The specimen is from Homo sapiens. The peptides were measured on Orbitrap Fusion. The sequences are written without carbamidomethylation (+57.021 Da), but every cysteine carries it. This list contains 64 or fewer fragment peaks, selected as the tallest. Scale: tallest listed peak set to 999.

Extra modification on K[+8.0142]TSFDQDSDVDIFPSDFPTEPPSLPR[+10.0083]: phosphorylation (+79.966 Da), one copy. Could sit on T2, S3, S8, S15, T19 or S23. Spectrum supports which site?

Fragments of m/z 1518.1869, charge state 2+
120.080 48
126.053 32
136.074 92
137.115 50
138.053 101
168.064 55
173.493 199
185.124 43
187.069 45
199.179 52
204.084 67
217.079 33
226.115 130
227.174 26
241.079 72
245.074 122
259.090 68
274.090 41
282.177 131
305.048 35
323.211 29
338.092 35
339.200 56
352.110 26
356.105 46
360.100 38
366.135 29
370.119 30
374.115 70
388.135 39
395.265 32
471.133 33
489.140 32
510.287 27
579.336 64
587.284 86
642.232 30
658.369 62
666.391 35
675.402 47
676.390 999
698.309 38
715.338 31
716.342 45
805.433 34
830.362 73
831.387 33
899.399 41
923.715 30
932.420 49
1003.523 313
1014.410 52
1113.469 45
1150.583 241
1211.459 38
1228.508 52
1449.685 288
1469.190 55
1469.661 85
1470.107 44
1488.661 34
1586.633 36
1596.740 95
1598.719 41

It sits on S8: K[+8.0142]TSFDQDS[+79.9663]DVDIFPSDFPTEPPSLPR[+10.0083]. b5 at 587.284, b6 at 715.338 and b7 at 830.362 can be explained by S8 but not by S3. S8 accounts for b5 at 587.284, b6 at 715.338 and b7 at 830.362, which T2 cannot do. The modification must be on S8, not on S15, to fit b10 at 1211.459, y13 at 1449.685 and y14 at 1596.740.

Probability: 99%
What each peak is:
ion	m/z
y6	676.390
y9	1003.523
y13	1449.685
y10	1150.583
y2	282.177
y14	1596.740
b5	587.284
b7	830.362
y5	579.336
y6-H2O	658.369
parent-H3PO4^2	1469.190
b9-H3PO4	1014.410
b11-H3PO4	1228.508
imm. F	120.080
y13-H2O^2	716.342
b10-H3PO4	1113.469
y1	185.124
b8-H3PO4	899.399
b6-NH3	698.309
b10	1211.459
b13	1586.633
b13-H3PO4	1488.661
y7	805.433
y3	395.265
b6	715.338